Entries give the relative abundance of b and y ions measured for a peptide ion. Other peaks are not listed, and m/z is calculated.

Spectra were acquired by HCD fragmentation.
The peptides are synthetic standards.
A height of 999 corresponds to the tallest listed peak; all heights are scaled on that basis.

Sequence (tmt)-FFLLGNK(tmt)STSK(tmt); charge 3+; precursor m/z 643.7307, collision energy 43
376.276 400 y1
377.239 999 b1
463.308 230 y2
504.826 190 y5^2+
524.307 839 b2
561.848 80 y6^2+
564.355 210 y3
590.359 260 y7^2+
637.391 609 b3
639.902 60 b7^2+
646.901 240 y8^2+
651.387 370 y4
683.418 40 b8^2+
703.443 170 y9^2+
733.942 20 b9^2+
750.475 190 b4
776.977 170 y10^2+
807.497 80 b5
921.540 80 b6
1008.645 40 y5
1122.688 30 y6
1179.710 110 y7
1292.794 40 y8

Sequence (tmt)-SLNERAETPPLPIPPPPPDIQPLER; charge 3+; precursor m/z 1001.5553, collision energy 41
175.119 230 y1
304.162 20 y2
317.202 60 b1
415.240 60 b5^2+
430.286 50 b2
450.759 30 b6^2+
484.264 210 y8^2+
514.298 260 y4
515.280 150 b7^2+
532.790 999 y9^2+
544.329 60 b3
565.804 170 b8^2+
581.317 360 y10^2+
614.330 220 b9^2+
629.843 200 y11^2+
642.357 130 y5
662.857 500 b10^2+
673.372 50 b4
719.399 619 b11^2+
755.441 749 y6
767.925 230 b12^2+
824.467 100 b13^2+
829.473 40 b5
870.468 130 y7
872.993 20 b14^2+
900.510 20 b6
967.521 440 y8
1029.553 120 b7
1064.573 400 y9
1087.596 30 y20^2+
1130.600 90 b8
1161.626 500 y10
1258.679 280 y11
1355.732 270 y12
1437.790 100 b11
1534.843 20 b12
1565.869 20 y14
1647.927 20 b13

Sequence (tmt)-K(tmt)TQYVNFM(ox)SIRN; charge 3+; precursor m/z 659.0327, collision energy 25
133.061 71 y1
289.162 143 y2
294.218 238 b1^2+
344.742 143 b2^2+
402.246 119 y3
408.771 690 b3^2+
489.278 95 y4
490.302 785 b4^2+
539.837 999 b5^2+
596.858 642 b6^2+
636.313 95 y5
670.392 285 b7^2+
743.910 309 b8^2+
783.382 166 y6
787.426 143 b9^2+
843.968 143 b10^2+
897.425 214 y7
996.493 143 y8
1159.556 119 y9

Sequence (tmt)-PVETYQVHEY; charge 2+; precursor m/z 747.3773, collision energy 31
182.081 20 y1
311.124 20 y2
426.291 80 b2
448.183 370 y3
547.251 40 y4
555.334 170 b3
592.319 270 b8^2+
656.382 380 b4
656.840 260 b9^2+
675.310 20 y5
819.445 340 b5
939.421 10 y7
947.504 999 b6
1046.572 719 b7
1183.631 10 b8

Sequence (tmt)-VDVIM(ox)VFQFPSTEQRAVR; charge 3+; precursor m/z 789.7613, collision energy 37
175.119 856 y1
274.187 48 y2
315.196 523 y5^2+
329.239 285 b1
345.224 190 y3
379.717 48 y6^2+
430.241 95 y7^2+
444.266 999 b2
522.283 523 y9^2+
543.334 809 b3
595.817 238 y10^2+
656.418 999 b4
659.847 95 y11^2+
733.381 190 y12^2+
758.427 48 y6
782.915 143 y13^2+
803.453 571 b5
859.474 95 y7
902.522 380 b6
946.506 95 y8
1043.559 666 y9
1049.590 143 b7
1097.082 48 b17^2+
1177.649 95 b8
1190.628 190 y10
1318.686 95 y11
1465.755 48 y12

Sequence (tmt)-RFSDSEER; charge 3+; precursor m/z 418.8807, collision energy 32
175.119 679 y1
193.639 130 b1^2+
267.173 60 b2^2+
304.162 749 y2
368.203 999 b4^2+
411.719 180 b5^2+
433.204 220 y3
476.240 609 b6^2+
520.236 629 y4
540.762 350 b7^2+
635.263 230 y5
722.295 100 y6
869.364 50 y7
951.473 40 b6

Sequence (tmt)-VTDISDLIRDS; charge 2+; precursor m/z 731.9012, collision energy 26
329.239 260 b1
377.178 40 y3
430.286 40 b2
545.313 739 b3
603.346 829 y5
621.866 300 b9^2+
658.397 80 b4
679.380 709 b10^2+
718.373 40 y6
745.429 60 b5
805.405 90 y7
860.456 999 b6
918.489 729 y8
973.540 210 b7
1033.516 70 y9
1086.624 130 b8
1134.564 330 y10

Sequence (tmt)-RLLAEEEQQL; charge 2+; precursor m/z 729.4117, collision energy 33
132.102 30 y1
260.160 120 y2
386.271 60 b1
388.219 40 y3
406.763 120 b5^2+
471.285 190 b6^2+
499.355 30 b2
535.806 410 b7^2+
599.835 779 b8^2+
612.439 70 b3
663.864 999 b9^2+
683.477 60 b4
812.519 90 b5
941.562 70 b6
1070.604 200 b7
1198.663 220 b8
1326.721 20 b9

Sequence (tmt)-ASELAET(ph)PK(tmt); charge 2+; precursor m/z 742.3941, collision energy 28
301.207 30 b1
376.276 30 y1
388.239 10 b2
473.328 999 y2
517.282 60 b3
630.366 60 b4
654.343 10 y3
701.403 60 b5
830.446 60 b6
854.422 10 y5
1011.460 10 b7

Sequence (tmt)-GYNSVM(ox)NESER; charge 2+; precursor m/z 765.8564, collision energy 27
175.119 999 y1
287.192 166 b1
391.194 833 y3
450.255 333 b2
564.298 333 b3
651.330 166 b4
750.398 666 b5
897.434 166 b6
1356.594 333 b10

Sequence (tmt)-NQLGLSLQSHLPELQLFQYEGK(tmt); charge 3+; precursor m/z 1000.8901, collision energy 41
344.213 290 b1
376.276 749 y1
433.297 869 y2
472.272 739 b2
562.340 490 y3
585.356 579 b3
642.377 839 b4
654.367 160 b10^2+
710.909 90 b11^2+
725.403 529 y4
755.461 859 b5
823.957 80 b13^2+
842.493 999 b6
853.462 320 y5
955.577 559 b7
1000.530 460 y6
1001.070 60 b16^2+
1083.636 559 b8
1113.614 180 y7
1170.668 519 b9
1580.852 100 y11

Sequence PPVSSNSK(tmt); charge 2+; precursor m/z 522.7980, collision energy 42
195.113 120 b2
294.181 70 b3
376.276 180 y1
381.213 70 b4
463.308 330 y2
474.272 100 y7^2+
577.351 220 y3
664.383 310 y4
751.415 999 y5
850.483 240 y6
947.536 190 y7

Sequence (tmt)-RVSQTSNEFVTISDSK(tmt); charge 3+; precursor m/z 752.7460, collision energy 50
193.639 60 b1^2+
286.690 80 b3^2+
350.719 100 b4^2+
376.276 450 y1
386.271 280 b1
401.243 120 b5^2+
444.759 250 b6^2+
463.308 999 y2
485.340 30 b2
501.780 839 b7^2+
566.301 440 b8^2+
572.372 190 b3
578.335 220 y3
639.836 60 b9^2+
665.367 500 y4
700.430 100 b4
778.451 90 y5
801.478 40 b5
879.498 110 y6
888.510 100 b6
1002.553 330 b7
1131.596 320 b8